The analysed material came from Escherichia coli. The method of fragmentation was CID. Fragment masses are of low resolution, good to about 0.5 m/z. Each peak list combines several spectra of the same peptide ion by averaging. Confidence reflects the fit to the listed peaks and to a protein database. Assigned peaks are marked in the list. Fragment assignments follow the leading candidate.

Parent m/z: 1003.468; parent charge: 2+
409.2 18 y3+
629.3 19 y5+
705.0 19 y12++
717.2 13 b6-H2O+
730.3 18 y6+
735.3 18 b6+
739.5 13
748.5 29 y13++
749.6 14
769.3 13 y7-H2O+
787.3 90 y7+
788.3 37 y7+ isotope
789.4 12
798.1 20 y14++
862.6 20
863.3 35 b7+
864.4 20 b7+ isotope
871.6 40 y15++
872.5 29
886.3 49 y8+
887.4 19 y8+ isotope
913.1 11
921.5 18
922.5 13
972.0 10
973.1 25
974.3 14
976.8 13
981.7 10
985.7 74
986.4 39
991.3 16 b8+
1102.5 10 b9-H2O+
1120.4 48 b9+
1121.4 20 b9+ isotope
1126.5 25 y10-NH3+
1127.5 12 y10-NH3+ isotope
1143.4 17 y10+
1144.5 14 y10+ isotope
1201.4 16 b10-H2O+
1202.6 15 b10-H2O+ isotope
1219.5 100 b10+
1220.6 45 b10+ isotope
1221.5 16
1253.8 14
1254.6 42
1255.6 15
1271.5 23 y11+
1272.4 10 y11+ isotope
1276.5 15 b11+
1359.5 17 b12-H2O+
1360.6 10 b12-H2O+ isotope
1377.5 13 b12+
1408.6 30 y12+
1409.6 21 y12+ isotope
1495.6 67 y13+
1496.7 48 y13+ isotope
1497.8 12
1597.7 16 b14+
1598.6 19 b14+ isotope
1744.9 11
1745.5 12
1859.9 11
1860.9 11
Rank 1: YTFVSHQQEVGTGYFDK
Confidence: confident
Mods: none | Chemical formula: C92H128N22O29 | Calculated mass: 2004.9218 Da | Explained intensity: 70% | Order not fixed by the main ion series: Y1-T2, G13-Y14, F15-K17